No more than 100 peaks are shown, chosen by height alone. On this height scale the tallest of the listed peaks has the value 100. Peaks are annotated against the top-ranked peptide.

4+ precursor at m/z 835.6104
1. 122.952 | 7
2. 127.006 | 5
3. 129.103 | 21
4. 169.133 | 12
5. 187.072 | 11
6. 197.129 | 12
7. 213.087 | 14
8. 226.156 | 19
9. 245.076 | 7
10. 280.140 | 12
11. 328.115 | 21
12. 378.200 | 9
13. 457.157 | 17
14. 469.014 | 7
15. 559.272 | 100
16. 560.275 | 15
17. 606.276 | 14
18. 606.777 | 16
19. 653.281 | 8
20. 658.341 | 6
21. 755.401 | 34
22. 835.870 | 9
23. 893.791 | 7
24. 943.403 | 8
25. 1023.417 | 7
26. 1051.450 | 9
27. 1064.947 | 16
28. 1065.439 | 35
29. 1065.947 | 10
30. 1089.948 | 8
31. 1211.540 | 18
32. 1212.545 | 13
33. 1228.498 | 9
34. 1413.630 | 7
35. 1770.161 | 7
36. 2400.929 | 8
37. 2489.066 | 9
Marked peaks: 658.341 [y(6)] | 755.401 [y(7)] | 378.200 [y(7)^2+] | 1211.540 [y(11)] | 606.276 [y(11)^2+] | 1065.439 [y(20)^2+] | 559.272 [b(5)] | 280.140 [b(5)^2+] | 943.403 [b(16)^2+] | 1064.947 [b(19)^2+] | 1228.498 [b(22)^2+] | 187.072 [y(2)-H2O] | 169.133 [internal PV-CO] | 197.129 [internal PV] | 213.087 [internal PD] | 226.156 [internal PK] | 245.076 [internal DE] | 328.115 [internal PDD] | 457.157 [internal EPDD] | 653.281 [internal PDDEPV] | 560.275 [b(5) iso1] | 606.777 [y(11)^2+ iso1] | 1065.947 [y(20)^2+ iso1] | 1212.545 [y(11) iso1]
Best candidate: DKN[Deamidated]SLYC[Carbamidomethyl]EKALGEC[Carbamidomethyl]SEGGEPDDEPVPKEEG - low
Observed mass: 3338.412 Da

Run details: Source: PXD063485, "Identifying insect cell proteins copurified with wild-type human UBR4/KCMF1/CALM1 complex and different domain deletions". This one is from Trichoplusia ni. Sample details: strain: High Five cells; material: purified recombinant human UBR4/KCMF1/CALM1 complex with copurified insect proteins; extract: HisTrap affinity and size-exclusion purification. The protease here was Asp-N. Mass spectrometer: Orbitrap Exploris 480. Fragmentation method: HCD.